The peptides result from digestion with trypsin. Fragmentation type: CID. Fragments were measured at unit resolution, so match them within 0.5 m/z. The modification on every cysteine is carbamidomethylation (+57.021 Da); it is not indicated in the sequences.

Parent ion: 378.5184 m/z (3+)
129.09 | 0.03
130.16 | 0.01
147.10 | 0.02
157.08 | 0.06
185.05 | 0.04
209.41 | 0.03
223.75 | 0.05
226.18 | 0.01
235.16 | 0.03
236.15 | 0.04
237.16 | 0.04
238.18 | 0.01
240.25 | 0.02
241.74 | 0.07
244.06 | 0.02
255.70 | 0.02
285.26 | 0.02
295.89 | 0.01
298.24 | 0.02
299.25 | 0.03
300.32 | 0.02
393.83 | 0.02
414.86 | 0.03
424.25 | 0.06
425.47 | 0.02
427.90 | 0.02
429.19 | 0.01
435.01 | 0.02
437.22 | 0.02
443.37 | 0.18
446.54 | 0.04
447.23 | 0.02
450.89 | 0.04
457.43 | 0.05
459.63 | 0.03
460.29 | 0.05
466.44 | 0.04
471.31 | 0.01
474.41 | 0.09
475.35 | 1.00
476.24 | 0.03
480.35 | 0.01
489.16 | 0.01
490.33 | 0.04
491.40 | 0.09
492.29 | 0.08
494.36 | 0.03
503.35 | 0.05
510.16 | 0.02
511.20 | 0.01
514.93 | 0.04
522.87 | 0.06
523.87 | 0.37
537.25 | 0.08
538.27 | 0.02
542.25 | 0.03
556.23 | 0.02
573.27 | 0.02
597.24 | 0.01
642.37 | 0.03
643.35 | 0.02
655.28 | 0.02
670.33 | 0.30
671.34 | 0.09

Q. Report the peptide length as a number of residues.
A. Residue count: 10.

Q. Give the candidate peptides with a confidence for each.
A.
#1 SPGM(ox)AHLYNK - 99%

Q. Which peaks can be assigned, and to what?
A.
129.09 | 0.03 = y1-H2O
130.16 | 0.01 = ?
147.10 | 0.02 = y1
157.08 | 0.06 = a2
185.05 | 0.04 = b2
209.41 | 0.03 = ?
223.75 | 0.05 = ?
226.18 | 0.01 = ?
235.16 | 0.03 = ?
236.15 | 0.04 = ?
237.16 | 0.04 = ?
238.18 | 0.01 = ?
240.25 | 0.02 = ?
241.74 | 0.07 = ?
244.06 | 0.02 = ?
255.70 | 0.02 = ?
285.26 | 0.02 = ?
295.89 | 0.01 = ?
298.24 | 0.02 = ?
299.25 | 0.03 = b6 2+
300.32 | 0.02 = ?
393.83 | 0.02 = ?
414.86 | 0.03 = ?
424.25 | 0.06 = y3
425.47 | 0.02 = ?
427.90 | 0.02 = ?
429.19 | 0.01 = ?
435.01 | 0.02 = ?
437.22 | 0.02 = ?
443.37 | 0.18 = ?
446.54 | 0.04 = ?
447.23 | 0.02 = ?
450.89 | 0.04 = ?
457.43 | 0.05 = ?
459.63 | 0.03 = ?
460.29 | 0.05 = b5
466.44 | 0.04 = ?
471.31 | 0.01 = ?
474.41 | 0.09 = ?
475.35 | 1.00 = y8 2+
476.24 | 0.03 = ?
480.35 | 0.01 = ?
489.16 | 0.01 = ?
490.33 | 0.04 = ?
491.40 | 0.09 = ?
492.29 | 0.08 = ?
494.36 | 0.03 = b9 2+
503.35 | 0.05 = ?
510.16 | 0.02 = ?
511.20 | 0.01 = ?
514.93 | 0.04 = ?
522.87 | 0.06 = ?
523.87 | 0.37 = y9 2+
537.25 | 0.08 = y4
538.27 | 0.02 = y4 isotope
542.25 | 0.03 = ?
556.23 | 0.02 = ?
573.27 | 0.02 = ?
597.24 | 0.01 = ?
642.37 | 0.03 = ?
643.35 | 0.02 = ?
655.28 | 0.02 = ?
670.33 | 0.30 = ?
671.34 | 0.09 = ?

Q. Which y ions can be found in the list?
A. y1, y3, y4, y8 and y9.